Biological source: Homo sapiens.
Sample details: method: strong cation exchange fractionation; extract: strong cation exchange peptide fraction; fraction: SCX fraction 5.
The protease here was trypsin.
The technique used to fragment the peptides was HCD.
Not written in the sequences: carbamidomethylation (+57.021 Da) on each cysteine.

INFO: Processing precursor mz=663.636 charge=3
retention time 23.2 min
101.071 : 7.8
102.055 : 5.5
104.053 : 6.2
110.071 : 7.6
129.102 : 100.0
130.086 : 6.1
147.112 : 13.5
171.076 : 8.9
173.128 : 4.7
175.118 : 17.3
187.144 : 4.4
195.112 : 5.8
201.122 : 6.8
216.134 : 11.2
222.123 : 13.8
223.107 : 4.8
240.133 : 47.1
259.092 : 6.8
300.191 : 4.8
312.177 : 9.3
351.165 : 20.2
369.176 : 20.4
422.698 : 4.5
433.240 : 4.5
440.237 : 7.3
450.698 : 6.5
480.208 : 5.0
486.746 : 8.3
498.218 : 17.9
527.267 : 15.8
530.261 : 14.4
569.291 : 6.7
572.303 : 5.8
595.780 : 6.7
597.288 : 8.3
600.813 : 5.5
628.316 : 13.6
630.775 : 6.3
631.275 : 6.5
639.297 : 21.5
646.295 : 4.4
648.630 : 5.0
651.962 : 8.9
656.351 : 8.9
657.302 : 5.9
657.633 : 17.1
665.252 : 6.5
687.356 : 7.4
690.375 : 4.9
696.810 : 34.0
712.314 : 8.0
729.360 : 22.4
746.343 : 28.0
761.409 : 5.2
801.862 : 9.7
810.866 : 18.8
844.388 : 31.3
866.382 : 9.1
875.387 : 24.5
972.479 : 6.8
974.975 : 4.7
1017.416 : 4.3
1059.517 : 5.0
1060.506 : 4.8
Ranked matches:
1) [Gln->pyro-Glu]-QKEEVDSMSKDTTSQHR: 99%
PTMs: cyclisation to pyroglutamate on the N-terminus
Elemental formula: C79H129N25O33S
Monoisotopic mass: 1987.8905 Da
Bonds covered: 15 of 16
Measured neutral mass: 1987.886 Da
Labelled peaks:
m/z 101.071: immonium Q
m/z 102.055: immonium E
m/z 104.053: immonium M
m/z 110.071: immonium H
m/z 175.118: y1
m/z 216.134: internal SK
m/z 222.123: b2-H2O
m/z 223.107: b2-NH3
m/z 240.133: b2
m/z 259.092: internal EE
m/z 312.177: y2
m/z 351.165: b3-H2O
m/z 369.176: b3
m/z 422.698: y7^2+
m/z 440.237: y3
m/z 480.208: b4-H2O
m/z 486.746: y8^2+
m/z 498.218: b4
m/z 527.267: y4
m/z 530.261: y9^2+
m/z 569.291: a5
m/z 595.780: y10^2+
m/z 597.288: b5
m/z 628.316: y5
m/z 630.775: b11^2+
m/z 631.275: b11^2+ 13C
m/z 639.297: y11^2+
m/z 657.633: precursor-H2O^3+
m/z 696.810: y12^2+
m/z 712.314: b6
m/z 729.360: y6
m/z 746.343: y13^2+
m/z 801.862: y14-H2O^2+
m/z 810.866: y14^2+
m/z 844.388: y7
m/z 866.382: y15-H2O^2+
m/z 875.387: y15^2+
m/z 972.479: y8
m/z 1017.416: b9
m/z 1059.517: y9